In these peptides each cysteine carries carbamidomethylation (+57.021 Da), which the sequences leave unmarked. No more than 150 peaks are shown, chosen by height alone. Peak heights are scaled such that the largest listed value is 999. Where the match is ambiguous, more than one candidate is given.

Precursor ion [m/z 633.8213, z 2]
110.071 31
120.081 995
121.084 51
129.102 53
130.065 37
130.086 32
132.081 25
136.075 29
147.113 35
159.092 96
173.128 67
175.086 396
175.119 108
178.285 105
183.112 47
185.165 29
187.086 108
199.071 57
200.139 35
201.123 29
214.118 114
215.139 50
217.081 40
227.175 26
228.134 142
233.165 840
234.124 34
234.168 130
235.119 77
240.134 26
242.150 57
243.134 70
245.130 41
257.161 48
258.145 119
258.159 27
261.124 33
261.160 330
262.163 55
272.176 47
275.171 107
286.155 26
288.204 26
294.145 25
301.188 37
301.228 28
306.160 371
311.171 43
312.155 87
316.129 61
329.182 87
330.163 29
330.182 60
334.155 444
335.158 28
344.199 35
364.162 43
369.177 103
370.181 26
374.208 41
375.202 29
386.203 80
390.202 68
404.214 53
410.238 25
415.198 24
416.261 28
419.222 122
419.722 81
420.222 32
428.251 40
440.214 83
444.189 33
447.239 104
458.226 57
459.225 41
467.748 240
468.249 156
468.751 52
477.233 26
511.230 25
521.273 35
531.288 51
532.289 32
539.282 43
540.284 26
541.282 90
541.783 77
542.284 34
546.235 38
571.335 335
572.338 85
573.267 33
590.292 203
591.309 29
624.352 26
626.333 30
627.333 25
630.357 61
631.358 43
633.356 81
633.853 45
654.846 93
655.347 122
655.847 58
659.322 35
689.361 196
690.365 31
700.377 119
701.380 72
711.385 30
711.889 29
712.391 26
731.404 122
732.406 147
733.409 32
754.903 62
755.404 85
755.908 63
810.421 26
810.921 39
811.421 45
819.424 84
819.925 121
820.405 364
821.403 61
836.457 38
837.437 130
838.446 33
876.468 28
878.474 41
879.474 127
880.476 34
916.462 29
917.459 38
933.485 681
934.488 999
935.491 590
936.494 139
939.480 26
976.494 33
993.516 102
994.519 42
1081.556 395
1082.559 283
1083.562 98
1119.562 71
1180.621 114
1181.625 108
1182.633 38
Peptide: FWLMVWEQK, near certain, 99%
Mass error: +1.1 ppm | Matched intensity: 29% | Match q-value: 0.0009 | Source protein: Tyrosine-protein phosphatase non-receptor type 9 (PTPN9, P43378) | Protein positions: 386-394 | Organism: Homo sapiens | Observed mass: 1265.628 Da | Cleavage: one end was not made by the enzyme
Ion assignments: 120.08 imm(F), 121.08 imm(F) isotope, 129.10 y1-H2O, 130.09 y1-NH3, 147.11 y1, 159.09 imm(W), 257.16 y2-H2O, 258.15 y2-NH3, 275.17 y2, 306.16 a2, 334.16 b2, 335.16 b2 isotope, 344.20 internal-LMV, 386.20 y3-H2O, 404.21 y3, 415.20 internal-VWE, 444.19 internal-WEQ, 447.24 b3, 546.24 internal-MVWE, 573.27 y4-NH3, 590.29 y4, 689.36 y5, 690.37 y5 isotope, 820.41 y6, 821.40 y6 isotope, 916.46 y7-NH3, 933.49 y7, 1119.56 y8

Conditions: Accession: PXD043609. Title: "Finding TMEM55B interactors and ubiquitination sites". The sample was prepared from Homo sapiens. The study asks how the lysosomal protein TMEM55B coordinates cellular responses to oxidative stress. GFP-tagged TMEM55B (wild type or the PPXY-motif mutant P66A) was immunoprecipitated from U2OS cells treated with or without sodium arsenite, and the interactors and ubiquitination sites of TMEM55B were identified by mass spectrometry. Sample details: strain: U2OS; material: cells; genotype: overexpression of TMEM55B-GFP; extract: GFP immunoprecipitation, gel bands. The protease used was trypsin. How were the spectra acquired? On Orbitrap Fusion Lumos, using HCD.